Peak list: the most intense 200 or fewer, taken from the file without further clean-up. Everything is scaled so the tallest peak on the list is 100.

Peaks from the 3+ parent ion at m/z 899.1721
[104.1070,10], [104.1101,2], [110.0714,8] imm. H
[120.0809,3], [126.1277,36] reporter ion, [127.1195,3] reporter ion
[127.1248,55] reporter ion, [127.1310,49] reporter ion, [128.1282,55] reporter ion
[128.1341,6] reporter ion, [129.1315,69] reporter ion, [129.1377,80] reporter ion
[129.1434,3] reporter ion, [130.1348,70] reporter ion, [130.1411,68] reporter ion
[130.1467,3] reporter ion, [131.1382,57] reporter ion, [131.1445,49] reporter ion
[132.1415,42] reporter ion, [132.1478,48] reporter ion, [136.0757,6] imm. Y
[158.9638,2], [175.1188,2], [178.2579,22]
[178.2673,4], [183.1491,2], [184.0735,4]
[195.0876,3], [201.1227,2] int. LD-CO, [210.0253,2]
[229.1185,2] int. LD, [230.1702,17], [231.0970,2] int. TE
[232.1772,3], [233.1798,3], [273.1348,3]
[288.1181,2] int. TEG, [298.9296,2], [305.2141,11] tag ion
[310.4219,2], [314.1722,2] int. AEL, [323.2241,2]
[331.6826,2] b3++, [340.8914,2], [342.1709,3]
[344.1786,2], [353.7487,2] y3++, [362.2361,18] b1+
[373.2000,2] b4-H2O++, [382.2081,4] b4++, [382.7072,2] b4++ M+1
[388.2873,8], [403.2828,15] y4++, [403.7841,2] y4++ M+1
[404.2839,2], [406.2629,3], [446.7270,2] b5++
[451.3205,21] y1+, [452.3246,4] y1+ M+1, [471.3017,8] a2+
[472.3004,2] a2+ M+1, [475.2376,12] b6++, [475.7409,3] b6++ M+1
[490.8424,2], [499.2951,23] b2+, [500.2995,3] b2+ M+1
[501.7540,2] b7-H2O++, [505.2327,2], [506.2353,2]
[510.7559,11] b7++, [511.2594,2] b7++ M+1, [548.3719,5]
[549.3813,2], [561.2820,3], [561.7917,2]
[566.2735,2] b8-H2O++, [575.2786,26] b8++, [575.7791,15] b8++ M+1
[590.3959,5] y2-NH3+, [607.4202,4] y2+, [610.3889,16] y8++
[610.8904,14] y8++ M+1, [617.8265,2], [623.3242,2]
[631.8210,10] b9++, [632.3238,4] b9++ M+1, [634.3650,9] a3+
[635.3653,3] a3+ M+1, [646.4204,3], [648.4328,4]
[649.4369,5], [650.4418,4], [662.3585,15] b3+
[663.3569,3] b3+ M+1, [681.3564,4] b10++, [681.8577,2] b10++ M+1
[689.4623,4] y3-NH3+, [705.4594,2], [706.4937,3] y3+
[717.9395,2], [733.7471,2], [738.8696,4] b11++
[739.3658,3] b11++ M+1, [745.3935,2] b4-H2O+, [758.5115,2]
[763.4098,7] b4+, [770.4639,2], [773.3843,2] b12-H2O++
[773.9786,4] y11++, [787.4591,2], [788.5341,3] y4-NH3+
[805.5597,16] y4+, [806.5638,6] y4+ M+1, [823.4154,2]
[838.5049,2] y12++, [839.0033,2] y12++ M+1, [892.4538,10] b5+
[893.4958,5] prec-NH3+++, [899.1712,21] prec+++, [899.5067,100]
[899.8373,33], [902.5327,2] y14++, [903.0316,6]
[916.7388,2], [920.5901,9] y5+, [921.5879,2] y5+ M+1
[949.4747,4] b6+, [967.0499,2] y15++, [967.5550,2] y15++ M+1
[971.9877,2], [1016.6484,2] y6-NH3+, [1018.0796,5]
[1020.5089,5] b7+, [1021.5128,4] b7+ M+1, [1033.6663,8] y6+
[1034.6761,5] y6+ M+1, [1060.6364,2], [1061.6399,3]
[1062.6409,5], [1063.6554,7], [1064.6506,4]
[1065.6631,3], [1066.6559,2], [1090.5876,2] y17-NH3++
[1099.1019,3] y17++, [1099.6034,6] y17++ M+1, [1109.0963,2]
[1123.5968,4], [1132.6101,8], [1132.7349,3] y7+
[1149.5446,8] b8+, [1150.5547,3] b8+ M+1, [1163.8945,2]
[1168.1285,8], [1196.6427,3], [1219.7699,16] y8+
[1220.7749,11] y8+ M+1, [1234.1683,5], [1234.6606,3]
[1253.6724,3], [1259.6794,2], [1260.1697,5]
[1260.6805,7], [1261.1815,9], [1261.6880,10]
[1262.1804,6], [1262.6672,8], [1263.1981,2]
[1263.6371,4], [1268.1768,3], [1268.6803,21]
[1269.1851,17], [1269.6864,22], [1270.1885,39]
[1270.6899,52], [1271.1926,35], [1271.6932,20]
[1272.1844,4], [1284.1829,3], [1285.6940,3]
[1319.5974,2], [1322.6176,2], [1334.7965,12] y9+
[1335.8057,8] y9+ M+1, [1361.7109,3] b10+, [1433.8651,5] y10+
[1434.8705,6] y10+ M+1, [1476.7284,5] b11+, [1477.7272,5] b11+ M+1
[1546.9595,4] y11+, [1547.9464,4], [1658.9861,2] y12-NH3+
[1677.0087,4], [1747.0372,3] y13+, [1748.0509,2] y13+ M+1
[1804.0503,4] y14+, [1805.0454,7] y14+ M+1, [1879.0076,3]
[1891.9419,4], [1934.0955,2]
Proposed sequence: [+304.2071]-GHYTEGAELVDSVLDVVRK[+304.2071] (prob. 99%)
Monoisotopic mass: 2694.4838 Da; Matched intensity: 65%; Cleavages seen: 18 of 18; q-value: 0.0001; Measured neutral mass: 2694.494 Da; Stretches of unproven order: none

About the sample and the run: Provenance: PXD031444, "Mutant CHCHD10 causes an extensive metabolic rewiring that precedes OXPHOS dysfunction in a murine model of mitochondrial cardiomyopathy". Sampled organism(s): Mus musculus. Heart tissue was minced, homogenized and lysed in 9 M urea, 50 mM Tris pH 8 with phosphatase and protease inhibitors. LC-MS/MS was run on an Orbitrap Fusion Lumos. Sample details: material: heart. Protein cleavage by trypsin. Fragmentation by HCD; spectra measured on Orbitrap Fusion Lumos.